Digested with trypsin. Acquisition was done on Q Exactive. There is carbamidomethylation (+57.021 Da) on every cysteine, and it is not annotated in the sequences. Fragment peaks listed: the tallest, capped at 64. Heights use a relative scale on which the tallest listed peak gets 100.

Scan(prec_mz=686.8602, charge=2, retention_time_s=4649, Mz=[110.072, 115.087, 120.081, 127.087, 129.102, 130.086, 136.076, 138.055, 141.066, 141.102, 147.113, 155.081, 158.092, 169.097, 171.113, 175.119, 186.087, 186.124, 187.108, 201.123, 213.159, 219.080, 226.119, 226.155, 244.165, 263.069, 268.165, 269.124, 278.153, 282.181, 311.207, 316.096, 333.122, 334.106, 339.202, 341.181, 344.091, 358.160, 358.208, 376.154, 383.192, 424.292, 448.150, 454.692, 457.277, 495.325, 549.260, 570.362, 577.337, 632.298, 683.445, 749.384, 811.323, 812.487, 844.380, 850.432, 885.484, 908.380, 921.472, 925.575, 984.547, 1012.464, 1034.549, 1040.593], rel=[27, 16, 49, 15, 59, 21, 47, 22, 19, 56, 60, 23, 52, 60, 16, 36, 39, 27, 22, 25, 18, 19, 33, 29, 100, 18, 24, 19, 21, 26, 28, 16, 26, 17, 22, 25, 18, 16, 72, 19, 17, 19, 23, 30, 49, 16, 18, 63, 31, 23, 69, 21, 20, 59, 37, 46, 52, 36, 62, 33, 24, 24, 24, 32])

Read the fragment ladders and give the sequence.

In neutral form, the 2+ precursor at m/z 686.8602 has a mass of 1371.706 Da.

Series: y; read from: C-terminus; start: water plus a proton (19.018):
y1 147.113: +128.095 = K
y2 244.165: +97.052 = P
y3 358.208: +114.043 = N
y4 457.277: +99.069 = V
y5 570.362: +113.085 = L/I
y6 683.445: +113.083 = L/I
y7 812.487: +129.042 = E
y8 925.575: +113.088 = L/I
y9 1040.593: +115.018 = D
Subtract the last y ion from the whole peptide (MH+): 332.12 = a stretch of undetermined residues

The b series is read from the N-terminus and starts from a proton (1.007):
b2 186.087: +185.080 = a gap that could be A + N, or G + Q
b3 333.122: +147.035 = M(+15.99)
b4 448.150: +115.028 = D

That gives [gap 185.080]M[+15.9949]DLELLVNPK; these steps do not settle the rest. L stands for leucine or isoleucine, which have the same mass.

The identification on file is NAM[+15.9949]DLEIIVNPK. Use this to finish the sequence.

185.080: NA, 185.080 by calculation
Its calculated mass is 1371.707 Da, and the precursor gives 1371.706.

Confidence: 99%
Identified fragments: y1 = 147.11; y2 = 244.17; y3 = 358.21; y4 = 457.28; y5 = 570.36; y6 = 683.45; y7 = 812.49; y8 = 925.58; y9 = 1040.59; b2 = 186.09; b3 = 333.12; b4 = 448.15; y1-H2O = 129.10; y1-NH3 = 130.09; y2-H2O = 226.16; y3-NH3 = 341.18; b3-CH4SO = 269.12; b3-NH3 = 316.10; a2 = 158.09; int AM[+15.9949]D = 334.11; int DLE = 358.16; int M[+15.9949]DL = 376.15